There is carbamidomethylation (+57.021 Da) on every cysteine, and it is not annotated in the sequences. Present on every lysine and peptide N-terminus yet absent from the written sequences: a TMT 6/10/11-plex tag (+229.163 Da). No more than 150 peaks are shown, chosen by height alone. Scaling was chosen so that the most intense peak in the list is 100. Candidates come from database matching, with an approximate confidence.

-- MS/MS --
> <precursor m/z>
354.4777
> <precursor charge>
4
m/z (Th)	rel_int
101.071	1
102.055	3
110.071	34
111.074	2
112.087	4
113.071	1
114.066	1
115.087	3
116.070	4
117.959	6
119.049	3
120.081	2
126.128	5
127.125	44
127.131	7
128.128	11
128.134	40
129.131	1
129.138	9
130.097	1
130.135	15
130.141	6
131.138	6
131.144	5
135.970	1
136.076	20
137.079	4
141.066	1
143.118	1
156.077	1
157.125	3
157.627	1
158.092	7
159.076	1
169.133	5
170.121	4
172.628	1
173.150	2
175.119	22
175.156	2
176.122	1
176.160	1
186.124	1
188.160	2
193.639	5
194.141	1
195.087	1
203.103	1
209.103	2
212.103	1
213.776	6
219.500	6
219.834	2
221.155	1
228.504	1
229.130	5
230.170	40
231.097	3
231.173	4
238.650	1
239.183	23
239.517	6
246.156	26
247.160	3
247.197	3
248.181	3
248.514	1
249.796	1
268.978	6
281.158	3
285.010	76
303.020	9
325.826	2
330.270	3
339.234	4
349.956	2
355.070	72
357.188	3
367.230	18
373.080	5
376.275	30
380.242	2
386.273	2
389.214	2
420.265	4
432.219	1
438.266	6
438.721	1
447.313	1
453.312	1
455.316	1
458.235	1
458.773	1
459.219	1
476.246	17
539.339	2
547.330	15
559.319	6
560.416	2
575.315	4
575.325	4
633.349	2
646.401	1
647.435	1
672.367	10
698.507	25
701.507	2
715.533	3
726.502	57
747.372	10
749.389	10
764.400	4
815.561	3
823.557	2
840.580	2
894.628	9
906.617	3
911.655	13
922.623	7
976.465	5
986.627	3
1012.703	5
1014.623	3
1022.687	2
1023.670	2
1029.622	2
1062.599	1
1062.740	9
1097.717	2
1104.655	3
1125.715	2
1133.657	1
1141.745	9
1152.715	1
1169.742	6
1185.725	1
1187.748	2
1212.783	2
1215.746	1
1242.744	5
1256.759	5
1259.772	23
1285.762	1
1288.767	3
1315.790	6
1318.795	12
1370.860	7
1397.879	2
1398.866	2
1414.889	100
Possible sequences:
1. RKPVTEAR | 99%
PTMs: only the fixed ones | Chemical formula: C56[13C]8H113N17[15N]2O16 | Precursor error: -0.3 ppm | Explained intensity: 44% | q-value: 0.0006 | Source protein: Lactotransferrin (LTF, P02788) | Species: Homo sapiens
Peaks accounted for:
p: 1414.889
b2-NH3: 726.502
reporter ion: 127.125
reporter ion: 128.134
cleaved tag: 230.170
y2: 246.156
y1: 175.119
y4: 476.246
reporter ion: 130.135
reporter ion: 128.128
y6: 672.367
a6: 1141.745
reporter ion: 129.138
b4-NH3: 922.623
y1-NH3: 158.092
reporter ion: 127.131
reporter ion: 131.138
reporter ion: 130.141
b6: 1169.742
b1++: 193.639
reporter ion: 126.128
reporter ion: 131.144
y2-NH3: 229.130
imm(R-NH3): 112.087
y5: 575.315
cleaved tag isotope: 231.173
y2 isotope: 247.160
y3-H2O: 357.188
imm(E): 102.055
a2: 715.533
y7: 1029.622
b1: 386.273
b5-NH3: 1023.670
b3-NH3: 823.557
b5-H2O: 1022.687
b3: 840.580
y1 isotope: 176.122
b6-NH3: 1152.715
y4-H2O: 458.235
b1++ isotope: 194.141
reporter ion: 129.131
y4-NH3: 459.219

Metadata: Taxonomy: Homo sapiens. Recorded for this sample: material: esophageal biopsy; multiplexed: Barrett's esophagus, paired adjacent normal and non-Barrett's control biopsies. The digesting enzyme was trypsin. The instrument used was Q Exactive HF-X. The peak lists were processed by MaxQuant, which moves fragments of known charge to their 1+ m/z.